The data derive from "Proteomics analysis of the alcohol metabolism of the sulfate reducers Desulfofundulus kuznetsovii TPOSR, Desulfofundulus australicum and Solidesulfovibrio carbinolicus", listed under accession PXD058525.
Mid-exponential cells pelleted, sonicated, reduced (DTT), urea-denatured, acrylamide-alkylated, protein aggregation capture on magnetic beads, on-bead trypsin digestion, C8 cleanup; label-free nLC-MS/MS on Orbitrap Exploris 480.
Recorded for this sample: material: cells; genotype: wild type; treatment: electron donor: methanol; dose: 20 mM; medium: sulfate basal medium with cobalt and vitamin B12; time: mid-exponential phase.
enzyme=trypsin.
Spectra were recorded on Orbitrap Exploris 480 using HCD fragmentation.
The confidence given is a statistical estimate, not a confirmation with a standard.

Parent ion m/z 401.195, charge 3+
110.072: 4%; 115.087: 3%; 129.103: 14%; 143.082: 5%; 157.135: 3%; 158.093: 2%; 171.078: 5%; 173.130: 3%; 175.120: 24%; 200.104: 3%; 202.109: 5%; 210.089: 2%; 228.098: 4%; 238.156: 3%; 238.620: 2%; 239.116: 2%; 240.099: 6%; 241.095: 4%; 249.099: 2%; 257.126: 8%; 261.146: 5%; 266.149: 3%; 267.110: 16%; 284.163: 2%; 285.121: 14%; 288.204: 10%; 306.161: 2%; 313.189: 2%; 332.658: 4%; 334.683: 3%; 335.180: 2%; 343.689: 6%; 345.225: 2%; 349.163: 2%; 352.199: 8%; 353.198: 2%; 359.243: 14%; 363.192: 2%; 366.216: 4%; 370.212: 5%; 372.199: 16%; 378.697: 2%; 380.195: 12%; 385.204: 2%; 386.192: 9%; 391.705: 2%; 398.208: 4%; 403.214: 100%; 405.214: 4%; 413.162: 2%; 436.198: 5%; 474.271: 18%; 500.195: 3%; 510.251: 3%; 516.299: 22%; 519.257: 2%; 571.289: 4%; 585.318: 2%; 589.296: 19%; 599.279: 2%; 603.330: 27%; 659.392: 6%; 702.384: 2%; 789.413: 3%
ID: M[Oxidation]QHSLDDAIR
Assignment confidence: 0.99
Formula: C48H80N16O18S | Explained intensity: 24% | Bonds covered: 7 of 9 | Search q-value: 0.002 | Observed mass: 1200.563 Da
Marked peaks:
110.07 → imm. H
158.09 → y(1)-NH3
175.12 → y(1)
288.20 → y(2)
349.16 → b(3)-CH4SO
359.24 → y(3)
413.16 → b(3)
436.20 → b(4)-CH4SO
474.27 → y(4)
500.20 → b(4)
519.26 → y(9)-NH3 2+
571.29 → y(5)-H2O
589.30 → y(5)
702.38 → y(6)
789.41 → y(7)